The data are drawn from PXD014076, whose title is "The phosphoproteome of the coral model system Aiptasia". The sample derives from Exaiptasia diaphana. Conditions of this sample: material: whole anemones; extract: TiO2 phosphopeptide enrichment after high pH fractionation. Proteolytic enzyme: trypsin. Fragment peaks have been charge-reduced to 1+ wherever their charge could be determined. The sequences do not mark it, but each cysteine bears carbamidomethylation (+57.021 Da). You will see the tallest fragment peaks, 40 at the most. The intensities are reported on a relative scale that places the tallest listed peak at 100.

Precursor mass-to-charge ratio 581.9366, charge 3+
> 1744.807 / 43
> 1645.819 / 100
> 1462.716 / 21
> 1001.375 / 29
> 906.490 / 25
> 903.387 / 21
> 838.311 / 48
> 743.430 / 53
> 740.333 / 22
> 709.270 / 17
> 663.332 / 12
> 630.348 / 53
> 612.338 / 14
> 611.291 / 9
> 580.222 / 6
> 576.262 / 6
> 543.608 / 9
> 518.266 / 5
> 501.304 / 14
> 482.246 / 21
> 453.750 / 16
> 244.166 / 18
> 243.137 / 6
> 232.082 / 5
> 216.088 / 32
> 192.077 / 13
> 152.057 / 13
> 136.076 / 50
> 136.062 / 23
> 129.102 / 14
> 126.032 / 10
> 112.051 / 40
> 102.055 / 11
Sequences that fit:
* RGQS[+79.9663]AEEYLEEKPK: secure, 99%
Mods: phosphorylation on S4 | Chemical formula: C71H115N20O29P | Mass error: +0.2 ppm | Explained intensity: 58% | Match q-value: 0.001 | Species: Exaiptasia diaphana | Neutral mass: 1742.788 Da | Order not shown by the fragments: R1-A5, E11-K12, P13-K14
Fragment matches:
y2 244.166
y4 501.304
y5 630.348
y6 743.430
y7 906.490
y7^2 453.750
y8^2 518.266
b5 580.222
b6 709.270
b7 838.311
b8 1001.375
y1-H2O 129.102
y5-H2O 612.338
b5-H3PO4 482.246
b6-H3PO4 611.291
b7-H3PO4 740.333
b8-H3PO4 903.387
p-NH3^3 576.262
imm(E) 102.055
imm(Y) 136.076